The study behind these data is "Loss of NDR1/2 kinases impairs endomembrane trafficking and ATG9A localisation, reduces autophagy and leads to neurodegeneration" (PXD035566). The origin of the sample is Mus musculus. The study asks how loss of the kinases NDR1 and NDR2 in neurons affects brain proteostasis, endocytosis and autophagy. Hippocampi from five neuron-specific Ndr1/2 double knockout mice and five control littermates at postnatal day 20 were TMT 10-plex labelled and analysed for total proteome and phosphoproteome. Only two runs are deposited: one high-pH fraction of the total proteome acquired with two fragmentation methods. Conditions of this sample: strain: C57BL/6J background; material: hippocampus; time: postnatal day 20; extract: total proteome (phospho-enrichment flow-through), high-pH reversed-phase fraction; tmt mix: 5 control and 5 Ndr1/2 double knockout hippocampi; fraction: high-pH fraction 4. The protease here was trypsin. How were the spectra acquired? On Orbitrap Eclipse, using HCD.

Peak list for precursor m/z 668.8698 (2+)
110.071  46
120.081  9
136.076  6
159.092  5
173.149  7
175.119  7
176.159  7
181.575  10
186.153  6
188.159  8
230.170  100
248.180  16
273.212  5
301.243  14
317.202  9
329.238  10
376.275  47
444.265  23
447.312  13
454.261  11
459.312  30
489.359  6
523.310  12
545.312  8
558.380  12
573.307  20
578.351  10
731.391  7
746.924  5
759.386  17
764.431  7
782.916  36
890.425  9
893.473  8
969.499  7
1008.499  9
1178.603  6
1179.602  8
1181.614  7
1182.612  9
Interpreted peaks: 159.092 -> imm W, 230.170 -> tag ion, 301.243 -> a1+, 329.238 -> b1+, 376.275 -> y1+, 444.265 -> b2+, 447.312 -> y2+, 545.312 -> a3+, 573.307 -> b3+, 578.351 -> y3+, 731.391 -> a4+, 759.386 -> b4+, 764.431 -> y4+, 890.425 -> b5+, 893.473 -> y5+, 1008.499 -> y6+
Likeliest peptide: [TMT6plex]-VDEWMAK[TMT6plex]
How sure: very high, 99%
Modifications: a TMT 6/10/11-plex tag on the N-terminus and a TMT 6/10/11-plex tag on K7 | Chemical formula: C55[13C]8H99N11[15N]2O16S | Error: -0.9 ppm | Share of listed intensity explained: 52% | Backbone bonds with an ion: 6 of 6 | Source protein: ERI1 exoribonuclease 3 (Eri3, Q8C460) | Position in protein: 224-230 | Taxon: Mus musculus | Observed mass: 1335.725 Da | Order taken from the database: none